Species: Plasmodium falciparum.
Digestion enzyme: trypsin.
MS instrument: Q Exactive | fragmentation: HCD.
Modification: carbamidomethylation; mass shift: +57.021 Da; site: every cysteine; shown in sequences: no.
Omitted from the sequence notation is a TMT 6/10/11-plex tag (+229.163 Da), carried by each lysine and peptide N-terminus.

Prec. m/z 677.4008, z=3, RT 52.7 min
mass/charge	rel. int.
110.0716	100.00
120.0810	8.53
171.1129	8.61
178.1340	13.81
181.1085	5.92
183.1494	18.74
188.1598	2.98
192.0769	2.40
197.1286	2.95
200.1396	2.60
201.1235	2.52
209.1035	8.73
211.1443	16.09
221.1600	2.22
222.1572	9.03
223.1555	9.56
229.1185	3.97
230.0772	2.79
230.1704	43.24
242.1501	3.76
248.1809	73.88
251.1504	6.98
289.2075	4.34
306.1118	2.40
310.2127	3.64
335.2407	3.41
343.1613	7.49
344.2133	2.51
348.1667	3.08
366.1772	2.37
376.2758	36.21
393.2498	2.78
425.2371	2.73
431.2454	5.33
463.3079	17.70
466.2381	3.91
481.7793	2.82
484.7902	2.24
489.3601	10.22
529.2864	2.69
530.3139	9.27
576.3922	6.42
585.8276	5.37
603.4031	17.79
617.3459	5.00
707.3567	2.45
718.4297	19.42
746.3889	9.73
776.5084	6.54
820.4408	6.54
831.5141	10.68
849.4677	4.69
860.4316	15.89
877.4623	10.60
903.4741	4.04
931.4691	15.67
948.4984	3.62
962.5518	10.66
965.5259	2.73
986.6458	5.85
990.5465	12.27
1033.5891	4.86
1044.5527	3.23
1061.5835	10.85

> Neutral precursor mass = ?
2029.181 Da, where the mass equals 3 times (m/z − 1.00728).

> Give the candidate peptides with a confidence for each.
NSVSENAIPIVTLSK - 99%

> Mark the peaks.
376.2758 = y1, 463.3079 = y2, 576.3922 = y3, 776.5084 = y5, 986.6458 = y7, 344.2133 = b1, 431.2454 = b2, 530.3139 = b3, 617.3459 = b4, 746.3889 = b5, 860.4316 = b6, 931.4691 = b7, 1044.5527 = b8, 223.1555 = y2-H2O++, 903.4741 = a7, 310.2127 = int(PIV), 230.1704 = cleaved tag

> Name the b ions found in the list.
b1, b2, b3, b4, b5, b6, b7 and b8.

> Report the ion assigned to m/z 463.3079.
mz=463.3079; ion=y2; description=the last 2 residues (SK), charge 1+

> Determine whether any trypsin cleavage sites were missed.
None present.

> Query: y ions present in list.
y1, y2, y3, y5 and y7.